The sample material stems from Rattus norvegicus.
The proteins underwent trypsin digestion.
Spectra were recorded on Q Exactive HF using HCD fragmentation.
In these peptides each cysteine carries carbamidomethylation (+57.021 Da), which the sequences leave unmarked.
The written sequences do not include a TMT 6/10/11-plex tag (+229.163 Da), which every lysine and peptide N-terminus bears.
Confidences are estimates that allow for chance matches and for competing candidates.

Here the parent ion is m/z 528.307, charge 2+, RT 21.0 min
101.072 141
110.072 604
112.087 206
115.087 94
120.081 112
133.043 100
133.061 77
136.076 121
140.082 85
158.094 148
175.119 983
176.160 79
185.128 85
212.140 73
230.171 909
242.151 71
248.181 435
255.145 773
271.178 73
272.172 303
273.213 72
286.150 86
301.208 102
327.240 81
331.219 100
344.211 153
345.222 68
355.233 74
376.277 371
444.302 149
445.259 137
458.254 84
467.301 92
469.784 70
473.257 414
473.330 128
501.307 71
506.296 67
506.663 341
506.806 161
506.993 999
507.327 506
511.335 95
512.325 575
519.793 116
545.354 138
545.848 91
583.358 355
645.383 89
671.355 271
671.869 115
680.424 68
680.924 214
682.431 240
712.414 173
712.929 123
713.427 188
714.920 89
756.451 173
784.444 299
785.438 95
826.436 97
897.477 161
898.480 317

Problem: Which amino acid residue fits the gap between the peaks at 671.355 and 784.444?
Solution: The residue mass of leucine or isoleucine (L/I) is 113.084, which matches the gap of 113.089.

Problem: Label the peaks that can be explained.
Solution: 175.119 = y1 +R, 272.172 = y2 +P, 583.358 = y5 +PTL, 344.211 = b1 +N, 473.257 = b2 +E, 671.355 = b4 +PT, 784.444 = b5 +L, 158.094 = y1-17, 255.145 = y2-17, 445.259 = a2, 756.451 = a5, 519.793 = p-17^2, 112.087 = imm(R-17), 230.171 = intact tag

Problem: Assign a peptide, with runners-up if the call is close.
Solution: NEPTLPR - probable

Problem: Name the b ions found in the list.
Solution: b1, b2, b4 and b5.